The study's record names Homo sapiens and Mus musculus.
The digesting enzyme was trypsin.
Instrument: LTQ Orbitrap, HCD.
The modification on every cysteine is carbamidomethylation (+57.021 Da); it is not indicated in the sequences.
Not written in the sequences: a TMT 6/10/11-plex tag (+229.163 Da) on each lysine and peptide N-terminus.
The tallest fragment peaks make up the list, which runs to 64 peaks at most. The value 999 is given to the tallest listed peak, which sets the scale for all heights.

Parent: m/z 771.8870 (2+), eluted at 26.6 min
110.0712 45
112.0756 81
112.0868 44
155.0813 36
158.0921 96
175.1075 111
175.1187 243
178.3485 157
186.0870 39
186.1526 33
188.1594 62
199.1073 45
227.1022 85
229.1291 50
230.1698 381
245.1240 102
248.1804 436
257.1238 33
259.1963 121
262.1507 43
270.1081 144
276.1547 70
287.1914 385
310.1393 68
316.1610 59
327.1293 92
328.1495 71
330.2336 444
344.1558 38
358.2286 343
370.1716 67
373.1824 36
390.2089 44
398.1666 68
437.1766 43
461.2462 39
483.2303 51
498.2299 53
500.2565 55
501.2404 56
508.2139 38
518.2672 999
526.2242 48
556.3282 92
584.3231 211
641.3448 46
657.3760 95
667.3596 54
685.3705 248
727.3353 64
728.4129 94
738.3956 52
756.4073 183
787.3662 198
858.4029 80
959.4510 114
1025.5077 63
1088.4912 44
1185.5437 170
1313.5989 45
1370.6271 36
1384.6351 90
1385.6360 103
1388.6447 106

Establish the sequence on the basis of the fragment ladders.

With m/z 771.8870 and charge 2+, the precursor has a neutral mass of 1541.759 Da.

y ions in order from the C-terminus, measured from water plus a proton (19.018):
y1 175.1187: +156.1009 = R
y2 262.1507: +87.0320 = S
y(n) 390.2089: +128.0582 = a gap consistent with Q, or A + G
y(n) 461.2462: +71.0373 = A
y(n) 518.2672: +57.0210 = G
y(n) 787.3662: +269.0990 = residues left unassigned
y(n) 858.4029: +71.0367 = A
y(n) 959.4510: +101.0481 = T
y(n) 1088.4912: +129.0402 = E
y(n) 1185.5437: +97.0525 = P
The whole peptide (MH+) lies 357.22 above the last y ion, matching a gap consistent with Q, or A + G, after taking off the terminal +229.16

b ladder, read from the N-terminal end, beginning with a proton (1.007):
b1 287.1914: +286.1841 = G with the terminal +229.16
b2 358.2286: +71.0372 = A
b4 584.3231: +226.0945 = a gap consistent with E + P
b5 685.3705: +101.0474 = T
b6 756.4073: +71.0368 = A
b(n) 1025.5077: +269.1004 = residues left unassigned

So far the sequence reads GAPETA<269.1004>GA<128.0582>SR, with masses in place of the unread parts.

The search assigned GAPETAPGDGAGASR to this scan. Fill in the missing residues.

- PGD: calculated 269.101, observed 269.1004
- GA: calculated 128.059, observed 128.0582
Its calculated mass is 1541.764 Da, and the precursor gives 1541.759.

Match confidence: 0.99
Peak assignments: 112.0868: imm(R-NH3), 155.0813: internal-PG, 158.0921: y1-NH3+, 175.1187: y1+, 186.0870: internal-GAG, 199.1073: internal-PE-CO, 227.1022: internal-PE, 230.1698: cleaved tag, 245.1240: y2-NH3+, 257.1238: internal-GAGA, 259.1963: a1+, 262.1507: y2+, 270.1081: internal-PGD, 287.1914: b1+, 310.1393: internal-PET-H2O, 316.1610: y3-NH3+, 327.1293: internal-PGDG, 328.1495: internal-PET, 330.2336: a2+, 358.2286: b2+, 373.1824: y4-NH3+, 390.2089: y4+, 398.1666: internal-PGDGA, 461.2462: y5+, 500.2565: y6-H2O+, 501.2404: y6-NH3+, 518.2672: y6+, 556.3282: a4+, 584.3231: b4+, 657.3760: a5+, 667.3596: b5-H2O+, 685.3705: b5+, 728.4129: a6+, 738.3956: b6-H2O+, 756.4073: b6+, 787.3662: y9+, 858.4029: y10+, 959.4510: y11+, 1025.5077: b9+, 1088.4912: y12+, 1185.5437: y13+